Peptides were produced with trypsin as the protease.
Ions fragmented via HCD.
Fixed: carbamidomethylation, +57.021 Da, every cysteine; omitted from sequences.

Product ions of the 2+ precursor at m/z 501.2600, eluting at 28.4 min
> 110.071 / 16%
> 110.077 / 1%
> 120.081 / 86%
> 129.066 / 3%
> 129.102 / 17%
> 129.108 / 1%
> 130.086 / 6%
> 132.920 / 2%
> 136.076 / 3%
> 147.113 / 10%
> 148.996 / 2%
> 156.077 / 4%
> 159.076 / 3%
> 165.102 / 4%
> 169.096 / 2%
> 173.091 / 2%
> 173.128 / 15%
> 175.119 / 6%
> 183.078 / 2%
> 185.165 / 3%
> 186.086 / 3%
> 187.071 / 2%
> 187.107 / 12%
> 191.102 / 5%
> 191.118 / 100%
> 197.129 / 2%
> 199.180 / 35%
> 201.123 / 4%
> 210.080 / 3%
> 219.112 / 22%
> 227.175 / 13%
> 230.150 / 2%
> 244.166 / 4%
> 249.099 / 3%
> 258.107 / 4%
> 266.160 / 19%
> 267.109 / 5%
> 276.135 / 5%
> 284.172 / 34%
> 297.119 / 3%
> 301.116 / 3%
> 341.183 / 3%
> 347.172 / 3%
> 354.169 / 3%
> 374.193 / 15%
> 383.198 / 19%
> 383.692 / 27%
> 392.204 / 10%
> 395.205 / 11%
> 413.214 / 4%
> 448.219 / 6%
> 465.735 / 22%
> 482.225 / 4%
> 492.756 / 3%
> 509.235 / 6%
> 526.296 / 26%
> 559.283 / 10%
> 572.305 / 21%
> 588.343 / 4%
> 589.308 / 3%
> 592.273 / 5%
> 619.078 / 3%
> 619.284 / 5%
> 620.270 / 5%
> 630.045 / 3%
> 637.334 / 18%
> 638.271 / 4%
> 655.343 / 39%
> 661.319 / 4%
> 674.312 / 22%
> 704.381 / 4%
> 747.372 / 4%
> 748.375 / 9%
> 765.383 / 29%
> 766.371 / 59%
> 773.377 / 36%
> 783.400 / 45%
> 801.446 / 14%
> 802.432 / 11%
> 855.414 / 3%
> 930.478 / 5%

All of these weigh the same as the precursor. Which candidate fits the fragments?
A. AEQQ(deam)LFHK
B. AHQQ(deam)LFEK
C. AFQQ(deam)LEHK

Choice C, AFQQ(deam)LEHK. Matching the b and y ions to the spectrum gives 5 for A, 4 for B and 13 for C.

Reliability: 90%
Ions assigned:
m/z 110.071: immonium H
m/z 120.081: immonium F
m/z 129.102: y1-H2O
m/z 130.086: y1-NH3
m/z 147.113: y1
m/z 191.118: a2
m/z 219.112: b2
m/z 249.099: int(EH-H2O)
m/z 258.107: int(QQ(deam))
m/z 266.160: y2-H2O
m/z 267.109: int(EH)
m/z 276.135: int(FQ)
m/z 284.172: y2
m/z 347.172: b3
m/z 383.198: y6-H2O^2+
m/z 383.692: y6-NH3^2+
m/z 392.204: y6^2+
m/z 395.205: y3-H2O
m/z 413.214: y3
m/z 465.735: y7^2+
m/z 509.235: int(Q(deam)LEH)
m/z 526.296: y4
m/z 589.308: b5
m/z 637.334: y5-H2O
m/z 655.343: y5
m/z 765.383: y6-H2O
m/z 766.371: y6-NH3
m/z 783.400: y6
m/z 855.414: b7
m/z 930.478: y7